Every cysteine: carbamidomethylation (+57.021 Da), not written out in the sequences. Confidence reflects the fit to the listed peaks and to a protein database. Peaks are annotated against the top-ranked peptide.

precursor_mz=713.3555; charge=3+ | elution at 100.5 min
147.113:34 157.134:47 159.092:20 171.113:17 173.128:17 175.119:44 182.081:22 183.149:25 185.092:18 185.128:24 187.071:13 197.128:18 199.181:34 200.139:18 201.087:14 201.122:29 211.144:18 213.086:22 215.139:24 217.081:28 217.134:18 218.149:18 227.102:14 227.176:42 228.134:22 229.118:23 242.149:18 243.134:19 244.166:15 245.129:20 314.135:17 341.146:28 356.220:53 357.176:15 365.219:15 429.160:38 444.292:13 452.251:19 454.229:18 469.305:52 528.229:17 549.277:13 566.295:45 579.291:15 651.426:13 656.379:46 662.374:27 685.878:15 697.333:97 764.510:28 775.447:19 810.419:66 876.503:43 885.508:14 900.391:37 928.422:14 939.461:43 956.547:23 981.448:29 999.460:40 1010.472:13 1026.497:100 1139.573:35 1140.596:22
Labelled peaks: y1 = 147.11; y2 = 218.15; y3 = 365.22; y4 = 452.25; y5 = 566.30; y6 = 697.33; y7 = 810.42; y8 = 939.46; y9 = 1026.50; y10 = 1139.57; b2 = 185.13; b3 = 242.15; b9 = 900.39; b10 = 999.46; y2-H2O = 200.14; y2-NH3 = 201.12; b5-H2O = 454.23; b10-H2O = 981.45; a2 = 157.13; internal-IG = 171.11; internal-PD-CO = 185.09; internal-PD = 213.09; internal-EI-CO = 215.14; internal-DT = 217.08; internal-EP = 227.10; internal-EI = 243.13; internal-PDT = 314.14; internal-PDTD = 429.16; internal-PDTDV = 528.23
Likeliest peptide: AIGTEPDTDVLSEIMNSFAK
P(correct): 0.99
Modifications: none
Elemental formula: C92H148N22O34S
Intensity explained: 53%
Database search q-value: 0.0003
Protein: Ran-binding protein 6 (RANBP6, O60518)
Position in protein: 764-783

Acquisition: The sample comes from Homo sapiens. The digest was prepared with trypsin. Acquisition details: instrument Q Exactive HF, fragmentation HCD.